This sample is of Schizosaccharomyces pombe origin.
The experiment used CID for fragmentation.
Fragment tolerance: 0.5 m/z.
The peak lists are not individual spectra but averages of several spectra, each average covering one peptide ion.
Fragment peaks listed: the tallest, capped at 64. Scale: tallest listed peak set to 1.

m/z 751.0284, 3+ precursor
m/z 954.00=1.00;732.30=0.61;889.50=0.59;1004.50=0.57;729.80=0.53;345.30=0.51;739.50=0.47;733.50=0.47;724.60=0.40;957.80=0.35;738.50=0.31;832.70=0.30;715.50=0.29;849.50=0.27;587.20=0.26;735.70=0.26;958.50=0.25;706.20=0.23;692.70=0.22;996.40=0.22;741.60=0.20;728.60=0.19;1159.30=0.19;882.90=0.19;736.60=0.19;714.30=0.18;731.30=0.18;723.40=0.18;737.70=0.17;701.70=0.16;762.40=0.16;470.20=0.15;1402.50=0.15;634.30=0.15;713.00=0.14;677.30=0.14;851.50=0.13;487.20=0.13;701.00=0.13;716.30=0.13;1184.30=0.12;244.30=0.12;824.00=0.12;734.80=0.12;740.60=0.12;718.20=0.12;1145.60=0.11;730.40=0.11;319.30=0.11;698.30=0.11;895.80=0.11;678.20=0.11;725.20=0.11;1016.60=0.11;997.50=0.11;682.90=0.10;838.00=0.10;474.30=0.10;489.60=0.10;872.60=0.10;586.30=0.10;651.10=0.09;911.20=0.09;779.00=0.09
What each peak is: y2 = 244.30; y3 = 345.30; y4 = 474.30; y5 = 587.20; y7 = 849.50; y14²⁺ = 882.90; b3 = 319.30; b5 = 487.20; b6 = 634.30; b7 = 762.40; b9 = 996.40; b14²⁺ = 832.70; b15²⁺ = 889.50; b16²⁺ = 954.00; b17²⁺ = 1004.50; b5-NH3 = 470.20; b14-H2O²⁺ = 824.00; b12²⁺ or y11²⁺ = 701.70; b12 or y11 = 1402.50; b9+i = 997.50
Proposed peptide: FGNPAFQSFYDQVYIETPK
How sure: 0.99
Formula: C107H147N23O31; Theoretical neutral mass: 2250.0633 Da; Explained intensity: 39%; Bond coverage: 10 of 18; Organism: Schizosaccharomyces pombe